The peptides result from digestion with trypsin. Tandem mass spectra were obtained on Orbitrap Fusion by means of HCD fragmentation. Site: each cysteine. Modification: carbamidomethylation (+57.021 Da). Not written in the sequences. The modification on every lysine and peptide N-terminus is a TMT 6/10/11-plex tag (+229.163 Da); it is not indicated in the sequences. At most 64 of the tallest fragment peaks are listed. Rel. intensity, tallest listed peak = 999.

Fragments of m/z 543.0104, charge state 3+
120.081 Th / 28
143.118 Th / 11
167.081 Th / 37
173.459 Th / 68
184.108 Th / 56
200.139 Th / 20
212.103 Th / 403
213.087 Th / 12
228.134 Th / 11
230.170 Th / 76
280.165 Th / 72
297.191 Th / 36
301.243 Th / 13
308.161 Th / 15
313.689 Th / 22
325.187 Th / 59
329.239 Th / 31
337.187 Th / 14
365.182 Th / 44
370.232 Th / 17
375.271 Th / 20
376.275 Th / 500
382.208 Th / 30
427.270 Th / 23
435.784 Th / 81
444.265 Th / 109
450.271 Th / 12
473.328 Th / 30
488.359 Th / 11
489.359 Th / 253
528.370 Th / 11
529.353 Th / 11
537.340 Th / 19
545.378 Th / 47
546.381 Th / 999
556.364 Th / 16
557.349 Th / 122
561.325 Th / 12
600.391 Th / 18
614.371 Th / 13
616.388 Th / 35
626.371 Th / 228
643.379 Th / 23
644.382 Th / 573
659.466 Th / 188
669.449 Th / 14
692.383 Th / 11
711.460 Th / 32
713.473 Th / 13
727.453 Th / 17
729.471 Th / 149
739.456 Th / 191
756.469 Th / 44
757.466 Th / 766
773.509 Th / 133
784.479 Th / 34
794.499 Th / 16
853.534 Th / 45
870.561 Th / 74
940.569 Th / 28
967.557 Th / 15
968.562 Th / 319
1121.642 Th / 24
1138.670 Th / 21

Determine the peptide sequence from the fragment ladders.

The precursor m/z of 543.0104 at charge 3+ translates to a neutral mass of 1626.009 Da.

We read the y series from the C-terminus, starting from water plus a proton (19.018):
y1 376.275: +357.257 = K(+229.16)
y2 489.359: +113.084 = L/I
y3 546.381: +57.022 = G
y4 659.466: +113.085 = L/I
y5 773.509: +114.043 = N
y6 870.561: +97.052 = P
Beyond the last y ion, up to the whole peptide (MH+): 756.46 = a gap (residues unknown)

Reading from the N-terminal end, the b series starts at a proton (1.007):
b1 329.239: +328.232 = V with the terminal +229.16
b2 444.265: +115.026 = D
b3 557.349: +113.084 = L/I
b4 644.382: +87.033 = S
b5 757.466: +113.084 = L/I
b7 968.562: +211.096 = a gap, perhaps N + P
b9 1138.670: +170.108 = a gap, perhaps A + V, or G + L/I
MH+ - H2O - last b ion: 470.34 = a gap, perhaps K(+229.16) + L/I

Sequence matched: VDLSLPNIGIK (theoretical mass 1626.012 Da). The mass differences alone cannot distinguish L from I.

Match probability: 0.99
Labelled peaks: 184.108 internal-PN-CO; 200.139 internal-NI-CO; 212.103 internal-PN; 228.134 internal-NI; 230.170 whole tag; 301.243 a1+; 325.187 internal-LPN; 329.239 b1+; 376.275 y1+; 382.208 internal-PNIG; 427.270 y6-NH3++; 435.784 y6++; 444.265 b2+; 489.359 y2+; 528.370 y3-H2O+; 529.353 a3+; 537.340 prec-NH3+++; 546.381 y3+; 557.349 b3+; 616.388 a4+; 626.371 b4-H2O+; 644.382 b4+; 659.466 y4+; 729.471 a5+; 739.456 b5-H2O+; 757.466 b5+; 773.509 y5+; 853.534 y6-NH3+; 870.561 y6+; 940.569 a7+; 968.562 b7+; 1121.642 b9-NH3+; 1138.670 b9+